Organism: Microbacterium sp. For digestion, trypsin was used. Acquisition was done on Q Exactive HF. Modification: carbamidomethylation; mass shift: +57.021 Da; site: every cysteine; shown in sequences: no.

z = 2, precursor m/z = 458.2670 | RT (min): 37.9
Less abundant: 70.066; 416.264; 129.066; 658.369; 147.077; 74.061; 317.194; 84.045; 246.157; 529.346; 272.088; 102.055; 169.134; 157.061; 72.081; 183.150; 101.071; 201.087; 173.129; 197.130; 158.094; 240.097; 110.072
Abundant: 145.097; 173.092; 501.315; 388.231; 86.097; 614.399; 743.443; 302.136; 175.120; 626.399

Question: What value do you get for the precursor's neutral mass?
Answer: The neutral mass is 914.519 Da, from (m/z − 1.00728) × 2.

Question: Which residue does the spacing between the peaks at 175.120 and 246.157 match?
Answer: That is a gap of 71.037, so it matches alanine (A) (residue mass 71.037).

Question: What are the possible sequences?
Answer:
1) TAELIAAAR	99%

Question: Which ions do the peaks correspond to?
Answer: 74.061 [a1], 84.045 [E-H2O immonium], 86.097 [L/I immonium], 102.055 [E immonium], 145.097 [a2], 158.094 [y1-NH3], 173.092 [b2], 175.120 [y1], 201.087 [int. AE], 246.157 [y2], 302.136 [b3], 317.194 [y3], 388.231 [y4], 501.315 [y5], 614.399 [y6], 743.443 [y7]

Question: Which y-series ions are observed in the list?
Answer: y1, y2, y3, y4, y5, y6 and y7.